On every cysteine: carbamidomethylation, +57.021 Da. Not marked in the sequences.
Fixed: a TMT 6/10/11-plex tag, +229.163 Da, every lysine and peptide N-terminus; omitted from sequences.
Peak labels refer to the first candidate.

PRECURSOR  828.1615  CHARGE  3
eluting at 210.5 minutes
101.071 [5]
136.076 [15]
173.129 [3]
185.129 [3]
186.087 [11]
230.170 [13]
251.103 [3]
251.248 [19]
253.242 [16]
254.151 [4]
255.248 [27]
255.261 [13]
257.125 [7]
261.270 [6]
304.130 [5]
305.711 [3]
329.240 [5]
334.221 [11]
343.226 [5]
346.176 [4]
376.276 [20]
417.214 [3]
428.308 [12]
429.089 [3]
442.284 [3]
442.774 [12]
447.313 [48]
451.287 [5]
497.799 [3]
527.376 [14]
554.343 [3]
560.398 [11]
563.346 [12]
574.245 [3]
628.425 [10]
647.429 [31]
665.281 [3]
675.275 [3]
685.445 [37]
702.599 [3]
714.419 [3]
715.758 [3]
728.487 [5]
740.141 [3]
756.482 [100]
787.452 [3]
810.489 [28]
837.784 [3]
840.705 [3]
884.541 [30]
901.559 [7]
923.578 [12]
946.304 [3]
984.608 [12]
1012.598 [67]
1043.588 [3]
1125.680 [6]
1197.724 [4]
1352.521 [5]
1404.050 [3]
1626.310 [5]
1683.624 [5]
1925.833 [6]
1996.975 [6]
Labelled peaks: 376.276: y1 +K, 447.313: y2 +A, 560.398: y3 +I, 647.429: y4 +S, 810.489: y5 +Y, 923.578: y6 +L, 329.240: b1 +V, 428.308: b2 +V, 527.376: b3 +V, 628.425: b4 +T, 685.445: b5 +G, 756.482: b6 +A, 884.541: b8 +AG, 1012.598: b9 +Q, 1125.680: b10 +I, 728.487: a6, 984.608: a9, 185.129: internal-IA, 186.087: internal-GQ, 251.103: internal-YS, 257.125: internal-AGQ, 101.071: imm(Q), 136.076: imm(Y), 230.170: tag ion
Putative peptide: VVVTGAAGQIAYSLLYSIAK
Probability correct: 0.99
Lower-ranked matches: n/a
Modified residues: only the fixed ones
Elemental formula: C110[13C]8H194N24[15N]2O31
Calculated mass: 2481.4612 Da
Error: +0.6 ppm
Order not shown by the fragments: A7-G8, A11-L14

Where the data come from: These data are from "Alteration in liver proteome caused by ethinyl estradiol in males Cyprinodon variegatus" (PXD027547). Organism: Cyprinodon variegatus. The sample: run type: fraction series; material: liver; sex: male; TMT mix: 5 ethinyl estradiol 100 ng/L pools and 5 solvent control (DMSO) pools; time: 7 days exposure. Digested with trypsin. MS instrument: LTQ Orbitrap Elite.